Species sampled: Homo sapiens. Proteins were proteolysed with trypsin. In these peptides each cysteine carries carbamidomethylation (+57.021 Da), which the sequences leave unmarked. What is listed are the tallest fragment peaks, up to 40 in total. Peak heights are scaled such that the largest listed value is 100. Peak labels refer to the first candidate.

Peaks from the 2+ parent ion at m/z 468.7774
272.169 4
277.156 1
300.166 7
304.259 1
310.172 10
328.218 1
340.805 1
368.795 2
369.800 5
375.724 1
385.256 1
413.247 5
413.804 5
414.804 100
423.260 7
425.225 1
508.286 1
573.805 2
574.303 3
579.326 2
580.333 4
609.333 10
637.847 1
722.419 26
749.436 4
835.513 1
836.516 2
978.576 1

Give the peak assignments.
y2 (310.172), y3 (423.260), y4 (609.333), y5 (722.419), y6 (835.513), b3 (328.218)

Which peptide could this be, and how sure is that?
- TLLWLYK, 99%

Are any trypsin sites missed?
Zero missed sites.

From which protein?
Elongation factor 1-gamma (EEF1G, P26641), residues 167 to 173.